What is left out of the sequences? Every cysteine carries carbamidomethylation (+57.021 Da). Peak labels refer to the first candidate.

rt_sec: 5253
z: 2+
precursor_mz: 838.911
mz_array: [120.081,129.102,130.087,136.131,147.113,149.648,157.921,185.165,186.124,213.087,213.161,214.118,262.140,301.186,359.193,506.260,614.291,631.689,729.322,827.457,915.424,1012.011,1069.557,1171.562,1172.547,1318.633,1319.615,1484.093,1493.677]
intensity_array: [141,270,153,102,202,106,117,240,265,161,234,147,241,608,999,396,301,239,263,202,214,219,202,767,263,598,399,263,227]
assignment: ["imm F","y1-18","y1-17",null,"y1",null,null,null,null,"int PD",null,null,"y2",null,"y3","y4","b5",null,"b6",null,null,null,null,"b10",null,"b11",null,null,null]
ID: DRINDDLISEFPDK
Posterior probability: 0.90
Modified residues: none | Calculated mass: 1675.8053 Da | Intensity explained: 53% | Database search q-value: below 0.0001 | Protein: Disks large homolog 2 (Dlg2, Q91XM9) | Protein positions: 673-686 | Order taken from the database: D1-D5, L7-E10

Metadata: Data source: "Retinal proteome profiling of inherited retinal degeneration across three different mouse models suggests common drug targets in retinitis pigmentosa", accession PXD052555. The sample is from Mus musculus. Sample conditions: material: retina; genotype: Pde6b rd10 homozygous; health: retinitis pigmentosa model; time: postnatal day 38; setting: dark rearing to postnatal day 28, then cyclic light rearing for 9 days; sex: male. Peptides were generated by digestion with trypsin. The peptide ions were fragmented by HCD; the mass spectrometer was Q Exactive.